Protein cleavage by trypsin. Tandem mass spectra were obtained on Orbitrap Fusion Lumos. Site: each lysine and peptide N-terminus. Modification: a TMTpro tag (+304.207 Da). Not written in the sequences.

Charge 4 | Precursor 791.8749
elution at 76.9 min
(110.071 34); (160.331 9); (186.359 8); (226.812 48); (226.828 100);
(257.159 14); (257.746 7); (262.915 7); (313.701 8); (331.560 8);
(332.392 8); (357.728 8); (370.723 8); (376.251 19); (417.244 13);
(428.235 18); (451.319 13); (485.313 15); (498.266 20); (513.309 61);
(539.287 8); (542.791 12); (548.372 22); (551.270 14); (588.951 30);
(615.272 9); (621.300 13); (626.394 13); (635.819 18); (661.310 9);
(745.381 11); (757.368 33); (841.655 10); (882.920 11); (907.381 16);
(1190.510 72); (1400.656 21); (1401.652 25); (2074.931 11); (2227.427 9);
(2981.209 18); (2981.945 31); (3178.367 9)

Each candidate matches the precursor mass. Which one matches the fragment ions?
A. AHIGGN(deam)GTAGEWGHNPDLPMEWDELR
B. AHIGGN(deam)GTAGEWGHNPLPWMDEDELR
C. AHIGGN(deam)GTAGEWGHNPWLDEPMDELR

B, i.e. AHIGGN(deam)GTAGEWGHNPLPWMDEDELR.

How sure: 98%
Explained peaks: {"y_3": 417.244, "y_5": 661.310, "y_7": 907.381, "y_9": 1190.510, "y_11": 1400.656, "b_1": 376.251, "b_2": 513.309, "b_2^2": 257.159, "b_3": 626.394, "b_3^2": 313.701, "b_5^2": 370.723, "b_6^2": 428.235, "b_9^2": 542.791, "b_11^2": 635.819, "b_13^2": 757.368, "b_15^2": 882.920, "b_15^3": 588.951, "b_16^3": 621.300, "b_8-18^2": 498.266, "a_2": 485.313, "H immonium": 110.071, "y_11+i": 1401.652}